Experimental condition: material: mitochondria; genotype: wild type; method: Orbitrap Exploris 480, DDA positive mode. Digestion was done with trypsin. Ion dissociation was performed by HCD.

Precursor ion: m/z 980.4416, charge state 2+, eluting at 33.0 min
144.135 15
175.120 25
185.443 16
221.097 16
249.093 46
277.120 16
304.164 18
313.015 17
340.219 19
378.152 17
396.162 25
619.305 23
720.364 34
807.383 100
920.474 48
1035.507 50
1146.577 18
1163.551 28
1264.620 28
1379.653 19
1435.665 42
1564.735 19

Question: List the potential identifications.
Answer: {"M[+15.9949]TFEGNTQDISTSVEER": "99%"}

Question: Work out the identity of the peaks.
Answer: 175.120: y_1, 221.097: a_2, 249.093: b_2, 277.120: int. FE, 304.164: y_2, 378.152: b_3-H2O, 396.162: b_3, 619.305: y_5, 720.364: y_6, 807.383: y_7, 920.474: y_8, 1035.507: y_9, 1163.551: y_10, 1264.620: y_11, 1435.665: y_13, 1564.735: y_14

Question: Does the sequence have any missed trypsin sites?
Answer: No site was missed.